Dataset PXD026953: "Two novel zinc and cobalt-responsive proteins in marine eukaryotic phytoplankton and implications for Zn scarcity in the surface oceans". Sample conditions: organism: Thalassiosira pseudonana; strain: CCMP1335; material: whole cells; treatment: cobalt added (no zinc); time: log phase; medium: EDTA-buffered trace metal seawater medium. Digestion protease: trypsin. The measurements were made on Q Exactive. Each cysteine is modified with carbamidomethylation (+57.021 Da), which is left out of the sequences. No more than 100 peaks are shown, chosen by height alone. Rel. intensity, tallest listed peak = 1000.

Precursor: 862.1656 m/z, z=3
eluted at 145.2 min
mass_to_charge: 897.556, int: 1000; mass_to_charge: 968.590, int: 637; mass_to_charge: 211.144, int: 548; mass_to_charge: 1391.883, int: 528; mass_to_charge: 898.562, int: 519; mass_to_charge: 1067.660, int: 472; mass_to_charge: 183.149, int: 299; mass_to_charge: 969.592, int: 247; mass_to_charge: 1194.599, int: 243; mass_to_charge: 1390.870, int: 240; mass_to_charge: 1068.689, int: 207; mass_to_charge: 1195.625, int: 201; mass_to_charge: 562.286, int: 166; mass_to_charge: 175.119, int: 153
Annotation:
  175.119 y1
  897.556 y9
  968.590 y10
  1067.660 y11
  1390.870 y14
  1194.599 b14
  183.149 internal-PL-28
  211.144 internal-PL
  898.562 y9+i
  969.592 y10+i
Likeliest peptide: DPNAGTVGVALGAAPLLVAPLVALSAAR - toss-up, 60%